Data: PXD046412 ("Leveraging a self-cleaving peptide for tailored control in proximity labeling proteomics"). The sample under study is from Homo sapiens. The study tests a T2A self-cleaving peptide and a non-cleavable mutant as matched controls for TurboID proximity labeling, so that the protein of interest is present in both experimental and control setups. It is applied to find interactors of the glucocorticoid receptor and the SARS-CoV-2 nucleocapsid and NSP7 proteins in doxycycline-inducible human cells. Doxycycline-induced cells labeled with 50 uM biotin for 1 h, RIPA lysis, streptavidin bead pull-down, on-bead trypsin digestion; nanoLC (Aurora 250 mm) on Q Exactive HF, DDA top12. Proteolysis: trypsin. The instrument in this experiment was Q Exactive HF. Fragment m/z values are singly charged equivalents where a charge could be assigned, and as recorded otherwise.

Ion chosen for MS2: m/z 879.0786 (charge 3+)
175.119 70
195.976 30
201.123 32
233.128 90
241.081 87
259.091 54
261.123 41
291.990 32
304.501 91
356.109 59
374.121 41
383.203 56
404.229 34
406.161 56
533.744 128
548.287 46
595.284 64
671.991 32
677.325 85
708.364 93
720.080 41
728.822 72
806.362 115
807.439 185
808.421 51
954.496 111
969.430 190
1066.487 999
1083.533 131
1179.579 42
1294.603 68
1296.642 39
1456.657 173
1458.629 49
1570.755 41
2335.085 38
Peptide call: PERPDLVFEEEDLPYEEEIMR (prob. 0.99)
Modifications: none; Elemental formula: C116H175N27O41S; Bonds covered: 14 of 20; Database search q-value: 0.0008; Observed mass: 2634.214 Da
Peak labels: 175.119 (y1+), 233.128 (int PY-CO), 241.081 (int EE-H2O), 259.091 (int EE), 261.123 (int PY), 356.109 (int EED-H2O), 374.121 (int EED), 383.203 (b3+), 404.229 (b7++), 406.161 (int FEE), 533.744 (y8++), 548.287 (y4+), 595.284 (b5+), 677.325 (y5+), 708.364 (b6+), 728.822 (b12++), 806.362 (y6+), 807.439 (b7+), 954.496 (b8+), 969.430 (y7+), 1066.487 (y8+), 1083.533 (b9+), 1179.579 (y9+), 1294.603 (y10+), 1456.657 (b12+)